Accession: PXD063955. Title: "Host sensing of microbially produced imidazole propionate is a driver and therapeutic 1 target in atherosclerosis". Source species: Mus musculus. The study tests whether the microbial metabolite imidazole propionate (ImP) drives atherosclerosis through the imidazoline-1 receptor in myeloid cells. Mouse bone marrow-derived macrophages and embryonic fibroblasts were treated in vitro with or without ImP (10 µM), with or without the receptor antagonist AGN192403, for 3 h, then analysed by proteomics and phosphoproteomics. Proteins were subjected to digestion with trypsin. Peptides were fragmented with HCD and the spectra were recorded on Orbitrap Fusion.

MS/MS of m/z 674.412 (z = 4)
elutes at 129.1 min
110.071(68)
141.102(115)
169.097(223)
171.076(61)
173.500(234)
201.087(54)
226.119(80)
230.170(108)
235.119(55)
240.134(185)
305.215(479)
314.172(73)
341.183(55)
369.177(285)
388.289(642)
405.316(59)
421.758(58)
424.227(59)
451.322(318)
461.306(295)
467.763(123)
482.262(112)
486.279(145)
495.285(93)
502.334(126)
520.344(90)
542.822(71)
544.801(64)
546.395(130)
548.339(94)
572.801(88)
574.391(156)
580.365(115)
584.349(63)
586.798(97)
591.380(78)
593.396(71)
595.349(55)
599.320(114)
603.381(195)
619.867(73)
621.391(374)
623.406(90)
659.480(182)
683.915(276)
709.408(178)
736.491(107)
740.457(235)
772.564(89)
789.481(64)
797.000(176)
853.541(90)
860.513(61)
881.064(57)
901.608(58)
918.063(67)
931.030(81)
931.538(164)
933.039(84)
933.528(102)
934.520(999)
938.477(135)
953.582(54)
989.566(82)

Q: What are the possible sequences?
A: TSK[+304.2071]PAAEILIK[+304.2071]PQEEK[+304.2071] (confident)

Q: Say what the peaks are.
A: y5 934.520; cleaved tag 305.215; b3 621.391; y1 451.322; internal PAAE 369.177; y6²⁺ 683.915; y7²⁺ 740.457; internal PA 169.097; b3-H2O 603.381; internal PAA 240.134; internal LIK[+304.2071] 659.480; y3 709.408; y8²⁺ 797.000; b7-H2O²⁺ 486.279; internal IK[+304.2071] 546.395; internal SK[+304.2071]-H2O 502.334; y5²⁺ 467.763; y2 580.365; internal PA-CO 141.102; internal PAAEI 482.262; b7²⁺ 495.285; y9²⁺ 853.541; internal SK[+304.2071] 520.344; internal ILIK[+304.2071] 772.564; b7 989.566; internal PQ 226.119; internal AEI 314.172; b8-H2O²⁺ 542.822; a3 593.396; y10²⁺ 918.063; b5 789.481; b2-H2O 171.076; b6 860.513; b6-H2O²⁺ 421.758; b11²⁺ 881.064; internal PAAEIL 595.349; internal AE 201.087; y11²⁺ 953.582

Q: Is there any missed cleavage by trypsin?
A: Zero.